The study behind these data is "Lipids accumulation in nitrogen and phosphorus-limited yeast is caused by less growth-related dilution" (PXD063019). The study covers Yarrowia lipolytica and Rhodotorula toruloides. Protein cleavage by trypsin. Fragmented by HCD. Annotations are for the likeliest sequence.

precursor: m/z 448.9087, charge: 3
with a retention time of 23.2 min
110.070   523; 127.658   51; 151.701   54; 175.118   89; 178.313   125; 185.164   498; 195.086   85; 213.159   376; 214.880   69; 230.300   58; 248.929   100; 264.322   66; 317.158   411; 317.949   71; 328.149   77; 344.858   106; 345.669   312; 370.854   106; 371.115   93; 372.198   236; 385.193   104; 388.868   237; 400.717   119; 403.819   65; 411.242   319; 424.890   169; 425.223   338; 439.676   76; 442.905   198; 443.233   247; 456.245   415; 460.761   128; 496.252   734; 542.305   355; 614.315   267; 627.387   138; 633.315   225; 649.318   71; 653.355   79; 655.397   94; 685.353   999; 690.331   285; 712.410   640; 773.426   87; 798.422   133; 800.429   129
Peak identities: 175.118 = y1 +R | 496.252 = y4 +AYS | 633.315 = y5 +H | 317.158 = y5^2 | 690.331 = y6 +G | 345.669 = y6^2 | 372.198 = b3 +RSQ | 542.305 = b5 +LG | 712.410 = b7 +LG | 460.761 = b9^2 +HA | 442.905 = prec-H2O^3 | 443.233 = prec-NH3^3 | 195.086 = internal GH | 110.070 = imm H
Assignment: RSQLGLGHAYSR [99%]
Mods: none | Formula: C57H93N21O17 | Precursor mass error: -1.2 ppm | Share of listed intensity explained: 44% | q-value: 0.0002 | Order not shown by the fragments: R1-Q3, L4-G5, Y10-S11